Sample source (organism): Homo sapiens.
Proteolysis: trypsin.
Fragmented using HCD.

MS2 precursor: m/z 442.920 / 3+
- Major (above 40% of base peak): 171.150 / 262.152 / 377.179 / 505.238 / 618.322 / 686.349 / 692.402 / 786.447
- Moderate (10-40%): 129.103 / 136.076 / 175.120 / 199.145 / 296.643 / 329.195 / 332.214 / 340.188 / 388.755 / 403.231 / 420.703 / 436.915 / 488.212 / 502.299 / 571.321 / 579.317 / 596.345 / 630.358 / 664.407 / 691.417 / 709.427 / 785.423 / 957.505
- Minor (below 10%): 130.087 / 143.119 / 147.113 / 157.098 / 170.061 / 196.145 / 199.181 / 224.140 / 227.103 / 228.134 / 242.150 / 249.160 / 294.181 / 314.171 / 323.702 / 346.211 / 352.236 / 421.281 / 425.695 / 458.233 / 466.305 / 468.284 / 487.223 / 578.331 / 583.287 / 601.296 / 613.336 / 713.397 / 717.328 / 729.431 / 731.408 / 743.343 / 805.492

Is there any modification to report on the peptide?
Nope.

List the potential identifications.
1. QLKPEILQDSR (99%)

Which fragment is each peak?
y1 +R 175.120 | y2 +S 262.152 | y3 +D 377.179 | y4 +Q 505.238 | y5 +L 618.322 | y6 +I 731.408 | y8 +PE 957.505 | b2 +QL 242.150 | b5 +KPE 596.345 | b6 +I 709.427 | y4-H2O 487.223 | y4-NH3 488.212 | y5-NH3 601.296 | y6-H2O 713.397 | b2-H2O 224.140 | b3-H2O 352.236 | b5-H2O 578.331 | b5-NH3 579.317 | b6-H2O 691.417 | b6-NH3 692.402 | b6-H2O²⁺ 346.211 | b7-NH3 805.492 | precursor-H2O³⁺ 436.915 | internal PE 227.103 | internal PEI 340.188 | internal LKPE 468.284

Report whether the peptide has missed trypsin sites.
It has none.

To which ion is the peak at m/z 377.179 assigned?
That's y3 at m/z 377.179, in other words the last 3 residues (DSR), charge 1+.